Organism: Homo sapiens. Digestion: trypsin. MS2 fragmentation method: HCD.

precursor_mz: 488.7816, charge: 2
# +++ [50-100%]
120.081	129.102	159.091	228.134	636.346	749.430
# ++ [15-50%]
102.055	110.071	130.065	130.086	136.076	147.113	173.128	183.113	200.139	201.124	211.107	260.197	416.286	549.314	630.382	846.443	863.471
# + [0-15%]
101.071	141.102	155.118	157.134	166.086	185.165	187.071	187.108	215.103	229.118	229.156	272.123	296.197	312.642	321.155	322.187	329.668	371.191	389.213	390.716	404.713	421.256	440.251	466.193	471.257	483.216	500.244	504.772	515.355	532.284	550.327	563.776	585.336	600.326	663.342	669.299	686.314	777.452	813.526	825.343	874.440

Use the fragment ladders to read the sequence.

The 2+ precursor ion, m/z 488.7816, has neutral mass 975.549 Da.

y ions read from the C-terminal end; the starting point is water plus a proton (19.018):
y1 166.086: +147.068 = F
y2 322.187: +156.101 = R
y3 421.256: +99.069 = V
y4 549.314: +128.058 = Q
y5 636.346: +87.032 = S
y6 749.430: +113.084 = L/I
y7 863.471: +114.041 = N
From the last y ion to the intact peptide (MH+): 113.08 = L/I

The peptide comes out as LNLSQVRF, calculated mass 975.550 Da. The mass differences alone cannot distinguish L from I.

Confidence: firm
Labelled peaks: Q immonium 101.071; F immonium 120.081; y1 166.086; int. LS-CO 173.128; int. LS-H2O 183.113; a2 200.139; int. LS 201.124; b2-NH3 211.107; b2 228.134; y2 322.187; y3 421.256; y4-NH3 532.284; y4 549.314; y5 636.346; y6 749.430; y7-NH3 846.443; y7 863.471